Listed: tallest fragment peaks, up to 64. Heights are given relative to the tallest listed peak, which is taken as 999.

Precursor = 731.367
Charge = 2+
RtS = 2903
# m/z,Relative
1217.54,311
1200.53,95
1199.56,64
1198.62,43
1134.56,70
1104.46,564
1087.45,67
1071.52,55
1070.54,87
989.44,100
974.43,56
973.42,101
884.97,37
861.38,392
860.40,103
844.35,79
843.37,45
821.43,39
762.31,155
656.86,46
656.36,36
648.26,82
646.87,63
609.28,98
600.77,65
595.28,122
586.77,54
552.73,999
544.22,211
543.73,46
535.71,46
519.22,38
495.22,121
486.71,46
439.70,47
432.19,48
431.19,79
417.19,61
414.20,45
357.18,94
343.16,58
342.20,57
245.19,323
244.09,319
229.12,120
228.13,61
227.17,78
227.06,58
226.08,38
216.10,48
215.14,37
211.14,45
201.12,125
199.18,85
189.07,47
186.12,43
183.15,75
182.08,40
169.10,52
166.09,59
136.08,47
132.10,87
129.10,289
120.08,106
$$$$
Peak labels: y1 +L = 132.10, y2 +L = 245.19, b2 +MG = 189.07, b4 +DK = 432.19, b5 +S = 519.22, b6 +E = 648.26, b7 +N = 762.31, b8 +V = 861.38, b8 2+ = 431.19, b9 +Q = 989.44, b9 2+ = 495.22, b10 +D = 1104.46, b10 2+ = 552.73, b11 +L = 1217.54, b11 2+ = 609.28, y2-H2O = 227.17, b8-H2O = 843.37, b8-NH3 = 844.35, b9-NH3 2+ = 486.71, b10-H2O 2+ = 543.73, b10-NH3 2+ = 544.22, b11-NH3 2+ = 600.77, int(DL-CO) = 201.12, int(EN-CO) = 216.10, int(EN-H2O) = 226.08, int(VQ) = 228.13, int(DL) = 229.12, int(EN) = 244.09, int(DLL) = 342.20, int(ENV) = 343.16, int(QDL) = 357.18
Top hit: MGDKSENVQDLLL (prob. 99%)
Modifications: none
Elemental formula: C61H104N16O23S
Calculated mass: 1460.7181 Da
Intensity explained: 68%
Cleavages seen: 10 of 12
From protein: Heat shock 70 kDa protein 1A (HSPA1A, P0DMV8)
Location: 381-393
Organism: Homo sapiens
Measured neutral mass: 1460.719 Da

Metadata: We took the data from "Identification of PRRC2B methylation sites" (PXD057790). The biological source of the sample is Homo sapiens. Anti-HA immunoprecipitation from HEK 293T cells; S-trap digestion with chymotrypsin, reduction and alkylation, Oasis HLB cleanup; nanoAcquity nanoLC on Q Exactive Plus, DDA Top10; Proteome Discoverer search for arginine methylation. Enzyme: chymotrypsin. Fragmentation type: HCD.